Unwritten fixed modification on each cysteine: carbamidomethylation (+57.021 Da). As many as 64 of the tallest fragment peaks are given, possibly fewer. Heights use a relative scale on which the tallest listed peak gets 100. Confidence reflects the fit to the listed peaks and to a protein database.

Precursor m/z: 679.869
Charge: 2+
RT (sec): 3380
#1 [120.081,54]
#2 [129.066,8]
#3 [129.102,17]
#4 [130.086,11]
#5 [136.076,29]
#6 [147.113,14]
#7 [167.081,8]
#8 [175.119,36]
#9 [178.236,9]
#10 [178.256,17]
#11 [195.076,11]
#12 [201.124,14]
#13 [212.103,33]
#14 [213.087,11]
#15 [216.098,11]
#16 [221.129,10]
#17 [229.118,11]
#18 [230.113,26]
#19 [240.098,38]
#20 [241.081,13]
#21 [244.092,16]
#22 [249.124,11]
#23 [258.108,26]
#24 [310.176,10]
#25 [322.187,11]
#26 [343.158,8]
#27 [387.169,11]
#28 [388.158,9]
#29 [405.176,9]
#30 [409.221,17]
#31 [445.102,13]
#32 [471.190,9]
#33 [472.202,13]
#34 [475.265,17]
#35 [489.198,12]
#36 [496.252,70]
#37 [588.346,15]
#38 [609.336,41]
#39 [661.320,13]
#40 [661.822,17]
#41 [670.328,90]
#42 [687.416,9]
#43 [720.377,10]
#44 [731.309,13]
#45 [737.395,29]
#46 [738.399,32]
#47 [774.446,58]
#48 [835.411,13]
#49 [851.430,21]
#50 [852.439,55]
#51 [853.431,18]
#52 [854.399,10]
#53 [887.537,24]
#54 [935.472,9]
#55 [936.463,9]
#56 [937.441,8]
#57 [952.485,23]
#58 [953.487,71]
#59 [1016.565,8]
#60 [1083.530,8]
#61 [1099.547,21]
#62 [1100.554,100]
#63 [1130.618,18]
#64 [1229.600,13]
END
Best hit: VENEISVLATQR [high, 99%]
Chemical formula: C57H99N17O21
Explained intensity: 16%
Cleavages seen: 8 of 11
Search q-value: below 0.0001
From protein: AAA+ ATPase domain-containing protein (Moth_0638, Q2RKS3)
Protein's organism: Moorella thermoacetica
Measured neutral mass: 1357.723 Da
Order not shown by the fragments: V1-E2, A9-Q11
Explained peaks: 175.119 y1; 201.124 a2; 229.118 b2; 343.158 b3; 472.202 b4; 475.265 y4; 588.346 y5; 687.416 y6; 774.446 y7; 887.537 y8; 1016.565 y9; 1130.618 y10
Likely co-fragmented peptide: QEFTNQISSFR, 2+, precursor 678.83. Ions: 258.108 b2; 322.187 y2; 405.176 b3; 409.221 y3; 496.252 y4; 609.336 y5; 737.395 y6; 952.485 y8; 1099.547 y9

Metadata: Taxonomy: Moorella thermoacetica ATCC 39073. Sample conditions: strain: ATCC 39073. enzyme=trypsin. Fragmentation was carried out by HCD, with Orbitrap Fusion Lumos as the instrument.